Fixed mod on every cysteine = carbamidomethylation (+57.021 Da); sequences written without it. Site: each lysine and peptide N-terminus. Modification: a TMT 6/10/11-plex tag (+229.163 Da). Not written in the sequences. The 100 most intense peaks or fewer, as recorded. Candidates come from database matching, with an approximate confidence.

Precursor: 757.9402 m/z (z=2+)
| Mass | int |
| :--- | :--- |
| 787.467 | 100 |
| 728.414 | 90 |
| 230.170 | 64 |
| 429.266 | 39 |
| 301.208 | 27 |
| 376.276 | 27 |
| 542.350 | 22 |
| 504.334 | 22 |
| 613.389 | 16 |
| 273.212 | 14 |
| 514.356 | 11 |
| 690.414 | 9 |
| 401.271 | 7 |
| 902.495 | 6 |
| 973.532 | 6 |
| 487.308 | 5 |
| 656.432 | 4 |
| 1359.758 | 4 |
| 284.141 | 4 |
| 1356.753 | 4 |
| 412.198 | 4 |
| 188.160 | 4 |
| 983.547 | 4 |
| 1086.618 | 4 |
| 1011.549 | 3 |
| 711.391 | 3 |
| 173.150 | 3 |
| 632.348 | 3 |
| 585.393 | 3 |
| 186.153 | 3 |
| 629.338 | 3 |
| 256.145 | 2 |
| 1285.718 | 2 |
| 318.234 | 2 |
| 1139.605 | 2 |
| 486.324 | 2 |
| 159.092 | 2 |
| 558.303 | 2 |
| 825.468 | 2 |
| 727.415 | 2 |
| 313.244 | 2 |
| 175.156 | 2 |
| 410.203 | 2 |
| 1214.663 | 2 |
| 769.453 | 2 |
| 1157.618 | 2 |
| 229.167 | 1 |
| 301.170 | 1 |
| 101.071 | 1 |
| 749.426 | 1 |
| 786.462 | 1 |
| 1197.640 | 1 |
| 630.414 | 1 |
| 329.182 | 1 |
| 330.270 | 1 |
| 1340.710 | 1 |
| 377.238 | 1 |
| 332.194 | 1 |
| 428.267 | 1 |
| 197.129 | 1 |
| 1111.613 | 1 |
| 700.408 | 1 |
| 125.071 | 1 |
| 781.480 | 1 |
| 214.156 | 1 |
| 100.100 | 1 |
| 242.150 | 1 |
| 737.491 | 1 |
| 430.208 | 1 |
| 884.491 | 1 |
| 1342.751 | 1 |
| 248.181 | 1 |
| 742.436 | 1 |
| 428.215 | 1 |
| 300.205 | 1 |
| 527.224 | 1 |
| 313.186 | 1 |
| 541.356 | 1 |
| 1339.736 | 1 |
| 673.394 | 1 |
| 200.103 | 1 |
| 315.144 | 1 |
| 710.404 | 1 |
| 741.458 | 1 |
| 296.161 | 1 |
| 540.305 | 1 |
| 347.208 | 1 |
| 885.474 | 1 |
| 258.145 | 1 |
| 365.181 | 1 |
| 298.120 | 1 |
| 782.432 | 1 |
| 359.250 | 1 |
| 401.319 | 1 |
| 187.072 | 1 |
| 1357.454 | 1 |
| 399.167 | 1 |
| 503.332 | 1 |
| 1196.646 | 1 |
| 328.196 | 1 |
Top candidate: AQLADPWQK
Confidence in the match: firm, 99%
Close rivals: n/a
Mods: only the fixed ones | Elemental formula: C64[13C]8H113N15[15N]2O18 | Mass error: -0.0 ppm | Matched intensity: 88% | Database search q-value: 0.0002 | Protein match: Ribosomal protein S6 kinase alpha-3 (RPS6KA3, P51812) | Taxon: Homo sapiens | Termini: one end was not made by the enzyme | Order not fixed by the main ion series: none
Assignments:
| m/z | ion |
|---|---|
| 101.071 | imm Q |
| 159.092 | imm W |
| 187.072 | internal AD |
| 214.156 | internal QL-CO |
| 230.170 | tag ion |
| 242.150 | internal QL |
| 256.145 | internal PW-CO |
| 273.212 | a1+ |
| 284.141 | internal PW |
| 301.208 | b1+ |
| 313.186 | internal QLA |
| 315.144 | internal WQ |
| 359.250 | y1-NH3+ |
| 376.276 | y1+ |
| 399.167 | internal DPW |
| 401.271 | a2+ |
| 412.198 | internal PWQ |
| 428.215 | internal QLAD |
| 429.266 | b2+ |
| 486.324 | y2-H2O+ |
| 487.308 | y2-NH3+ |
| 504.334 | y2+ |
| 514.356 | a3+ |
| 527.224 | internal DPWQ |
| 542.350 | b3+ |
| 585.393 | a4+ |
| 613.389 | b4+ |
| 673.394 | y3-NH3+ |
| 690.414 | y3+ |
| 710.404 | b5-H2O+ |
| 711.391 | b5-NH3+ |
| 728.414 | b5+ |
| 749.426 | precursor-NH3++ |
| 769.453 | y4-H2O+ |
| 787.467 | y4+ |
| 825.468 | b6+ |
| 884.491 | y5-H2O+ |
| 885.474 | y5-NH3+ |
| 902.495 | y5+ |
| 973.532 | y6+ |
| 983.547 | a7+ |
| 1011.549 | b7+ |
| 1086.618 | y7+ |
| 1111.613 | a8+ |
| 1139.605 | b8+ |
| 1197.640 | y8-NH3+ |

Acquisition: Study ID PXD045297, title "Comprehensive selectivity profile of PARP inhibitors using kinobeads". Sample organism: Homo sapiens. Sample conditions: material: lysate mix of HEK293, K-562, HepG2 cells and placenta; method: kinobeads pull-down, TMT labelled. Enzyme: trypsin.